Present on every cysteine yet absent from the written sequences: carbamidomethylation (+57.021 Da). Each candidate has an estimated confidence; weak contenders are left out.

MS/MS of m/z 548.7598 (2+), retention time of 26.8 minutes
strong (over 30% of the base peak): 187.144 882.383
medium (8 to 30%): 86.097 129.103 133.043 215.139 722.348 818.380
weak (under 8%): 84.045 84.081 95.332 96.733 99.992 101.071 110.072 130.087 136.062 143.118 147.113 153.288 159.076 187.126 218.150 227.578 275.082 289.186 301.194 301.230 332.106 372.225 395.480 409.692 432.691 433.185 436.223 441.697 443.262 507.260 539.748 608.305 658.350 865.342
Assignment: TICNTAM(+15.99)AAK (99%)
Mods: oxidation on M7 | Calculated mass: 1095.5053 Da | Cleavages seen: 8 of 9 | Taxon: Segatella baroniae | Neutral mass: 1095.505 Da
Peaks accounted for: 187.144 is a2; 882.383 is y8; 818.380 is y8-64; 129.103 is y1-18; 86.097 is imm L/I; 215.139 is b2; 133.043 is imm C(cam); 722.348 is y7; 658.350 is y7-64; 507.260 is y5; 608.305 is y6; 147.113 is y1; 218.150 is y2; 432.691 is y8-18^2; 275.082 is int CN; 84.081 is imm K-17; 130.087 is y1-17; 436.223 is y4; 865.342 is y8-17; 441.697 is y8^2; 539.748 is p-18^2; 443.262 is y5-64; 289.186 is y3; 372.225 is y4-64; 433.185 is y8-17^2; 409.692 is y8-64^2

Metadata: Sample organism: Segatella baroniae B14. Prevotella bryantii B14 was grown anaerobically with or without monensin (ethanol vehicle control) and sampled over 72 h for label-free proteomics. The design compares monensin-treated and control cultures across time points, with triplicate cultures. Proteins were subjected to digestion with trypsin. Fragmentation by HCD; spectra measured on Q Exactive HF.